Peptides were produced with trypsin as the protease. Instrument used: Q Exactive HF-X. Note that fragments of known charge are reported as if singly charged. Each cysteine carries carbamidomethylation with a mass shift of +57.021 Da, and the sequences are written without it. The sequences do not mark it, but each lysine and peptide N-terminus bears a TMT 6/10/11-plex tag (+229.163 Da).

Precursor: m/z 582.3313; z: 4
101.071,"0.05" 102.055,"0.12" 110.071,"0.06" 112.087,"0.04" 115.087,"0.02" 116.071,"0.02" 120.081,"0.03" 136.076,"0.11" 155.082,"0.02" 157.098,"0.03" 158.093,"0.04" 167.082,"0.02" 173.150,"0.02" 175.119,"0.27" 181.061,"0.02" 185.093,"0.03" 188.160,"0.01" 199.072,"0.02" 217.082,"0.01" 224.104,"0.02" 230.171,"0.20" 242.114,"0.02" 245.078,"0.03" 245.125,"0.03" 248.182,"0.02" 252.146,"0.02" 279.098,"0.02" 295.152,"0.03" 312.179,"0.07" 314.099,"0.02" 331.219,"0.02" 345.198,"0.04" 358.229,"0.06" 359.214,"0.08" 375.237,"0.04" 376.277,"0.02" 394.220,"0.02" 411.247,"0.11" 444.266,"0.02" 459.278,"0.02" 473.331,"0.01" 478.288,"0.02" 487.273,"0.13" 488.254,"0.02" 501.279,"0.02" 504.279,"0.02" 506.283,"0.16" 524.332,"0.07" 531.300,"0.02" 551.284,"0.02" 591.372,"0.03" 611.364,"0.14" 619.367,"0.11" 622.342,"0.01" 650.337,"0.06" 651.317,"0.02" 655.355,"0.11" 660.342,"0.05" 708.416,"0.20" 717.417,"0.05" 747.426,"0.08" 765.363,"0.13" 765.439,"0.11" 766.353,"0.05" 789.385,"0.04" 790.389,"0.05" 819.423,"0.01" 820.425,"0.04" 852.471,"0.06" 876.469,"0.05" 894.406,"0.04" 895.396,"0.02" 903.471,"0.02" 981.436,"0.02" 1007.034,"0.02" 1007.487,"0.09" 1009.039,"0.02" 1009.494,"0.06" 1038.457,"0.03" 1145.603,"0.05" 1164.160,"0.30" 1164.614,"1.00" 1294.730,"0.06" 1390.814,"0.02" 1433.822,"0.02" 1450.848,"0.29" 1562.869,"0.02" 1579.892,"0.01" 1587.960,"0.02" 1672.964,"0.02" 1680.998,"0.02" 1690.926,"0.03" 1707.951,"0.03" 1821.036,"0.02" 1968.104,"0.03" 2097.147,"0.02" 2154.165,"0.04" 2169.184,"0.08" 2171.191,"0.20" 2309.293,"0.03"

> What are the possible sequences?
EFIQEPAKNRPGPQTR
Confidence: 99%
Also possible: nothing close

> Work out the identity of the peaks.
175.119 y1 | 501.279 y4 | 655.355 y6 | 1450.848 y11 | 1579.892 y12 | 1707.951 y13 | 1821.036 y14 | 1968.104 y15 | 359.214 b1 | 506.283 b2 | 619.367 b3 | 747.426 b4 | 876.469 b5 | 158.093 y1-NH3 | 1433.822 y11-NH3 | 717.417 y11-NH3²⁺ | 1562.869 y12-NH3 | 1690.926 y13-NH3 | 331.219 a1 | 478.288 a2 | 591.372 a3 | 101.071 immonium Q | 102.055 immonium E | 112.087 immonium R-NH3 | 120.081 immonium F | 230.171 intact tag

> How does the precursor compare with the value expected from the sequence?
The calculated m/z comes out at 582.3313, for an error of +0.1 ppm.